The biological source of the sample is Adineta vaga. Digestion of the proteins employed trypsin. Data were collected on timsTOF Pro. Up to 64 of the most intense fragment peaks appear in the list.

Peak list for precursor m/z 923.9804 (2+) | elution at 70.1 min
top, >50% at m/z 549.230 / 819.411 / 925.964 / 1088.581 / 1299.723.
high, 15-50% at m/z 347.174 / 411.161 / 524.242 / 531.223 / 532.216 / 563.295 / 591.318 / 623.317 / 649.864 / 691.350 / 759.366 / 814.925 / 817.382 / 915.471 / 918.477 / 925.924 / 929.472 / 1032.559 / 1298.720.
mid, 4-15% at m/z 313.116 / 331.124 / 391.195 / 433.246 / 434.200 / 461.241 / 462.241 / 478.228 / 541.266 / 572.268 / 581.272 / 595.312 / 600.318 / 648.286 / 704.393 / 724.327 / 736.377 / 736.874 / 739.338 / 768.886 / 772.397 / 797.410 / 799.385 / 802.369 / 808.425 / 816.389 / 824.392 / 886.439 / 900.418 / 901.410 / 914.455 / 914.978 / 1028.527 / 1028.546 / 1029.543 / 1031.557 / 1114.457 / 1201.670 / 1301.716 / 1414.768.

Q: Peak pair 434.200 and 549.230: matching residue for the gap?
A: The gap equals 115.030 and corresponds to aspartate (D), which has a residue mass of 115.027.

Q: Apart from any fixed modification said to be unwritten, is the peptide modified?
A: No, nothing to report.

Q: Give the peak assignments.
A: 462.241 y(3), 563.295 y(4), 691.350 y(5), 819.411 y(6), 918.477 y(7), 1031.557 y(8), 1088.581 y(9), 1201.670 y(10), 1298.720 y(11), 649.864 y(11)++, 814.925 y(14)++, 347.174 b(3), 434.200 b(4), 549.230 b(5), 759.366 b(7), 816.389 b(8), 929.472 b(9), 1028.546 b(10), 531.223 b(5)-H2O, 914.978 prec-H2O++, 915.471 prec-NH3++, 313.116 internal QSD-H2O, 331.124 internal QSD, 1029.543 b(10) isotope

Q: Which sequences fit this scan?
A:
  FAQSDPIGLVQQTTWR (very strong, 99%)

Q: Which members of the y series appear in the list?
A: y3, y4, y5, y6, y7, y8, y9, y10, y11 and y14.

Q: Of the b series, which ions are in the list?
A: b3, b4, b5, b7, b8, b9 and b10.

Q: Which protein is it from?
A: Phosphoinositide phospholipase C (EDS130_LOCUS13911, A0A814ZE73, Adineta ricciae), residues 522 to 537 (shared; other genes: 1).

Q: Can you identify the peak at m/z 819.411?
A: The ion y(6) gives the peak at m/z 819.411; it corresponds to the last 6 residues (QQTTWR), charge 1+.